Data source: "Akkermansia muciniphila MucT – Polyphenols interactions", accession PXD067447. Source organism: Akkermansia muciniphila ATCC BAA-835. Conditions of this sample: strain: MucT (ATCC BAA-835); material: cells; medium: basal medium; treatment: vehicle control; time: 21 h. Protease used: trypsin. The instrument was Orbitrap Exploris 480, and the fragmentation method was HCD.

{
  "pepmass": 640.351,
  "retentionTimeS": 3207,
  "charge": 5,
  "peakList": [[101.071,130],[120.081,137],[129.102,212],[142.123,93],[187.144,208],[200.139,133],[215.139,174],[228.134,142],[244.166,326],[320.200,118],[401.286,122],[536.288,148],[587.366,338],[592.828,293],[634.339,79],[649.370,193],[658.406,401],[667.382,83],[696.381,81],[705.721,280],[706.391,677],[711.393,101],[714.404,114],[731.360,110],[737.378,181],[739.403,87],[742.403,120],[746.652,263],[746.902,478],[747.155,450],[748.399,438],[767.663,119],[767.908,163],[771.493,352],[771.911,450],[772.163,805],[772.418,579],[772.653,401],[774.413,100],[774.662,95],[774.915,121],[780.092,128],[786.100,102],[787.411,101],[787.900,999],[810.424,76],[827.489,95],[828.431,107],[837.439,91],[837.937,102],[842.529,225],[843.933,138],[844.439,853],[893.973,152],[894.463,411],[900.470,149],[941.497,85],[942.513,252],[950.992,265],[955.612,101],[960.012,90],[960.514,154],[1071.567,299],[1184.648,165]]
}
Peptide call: LTFRLDDSAQRGVDLVNLLEDIDKNLPK (confidence 0.90)
Modifications: none; Monoisotopic mass: 3196.7092 Da; Backbone bonds with an ion: 11 of 27; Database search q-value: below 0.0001; Protein: Ribosome-binding factor A (rbfA, B2UQQ2); Organism: Akkermansia muciniphila; Residues the ladder does not order: L1-T2, F3-D14, D23-L26, P27-K28
Matched peaks: {"y2": 244.17, "y6": 714.40, "y7": 827.49, "y8": 942.51, "y9": 1071.57, "y9²⁺": 536.29, "y10": 1184.65, "y10²⁺": 592.83, "y11²⁺": 649.37, "y12²⁺": 706.39, "b2": 215.14, "b14²⁺": 787.90, "b15²⁺": 844.44, "b16²⁺": 893.97, "b17²⁺": 950.99, "b17³⁺": 634.34, "y1-H2O": 129.10, "a2": 187.14, "imm(Q)": 101.07, "imm(F)": 120.08}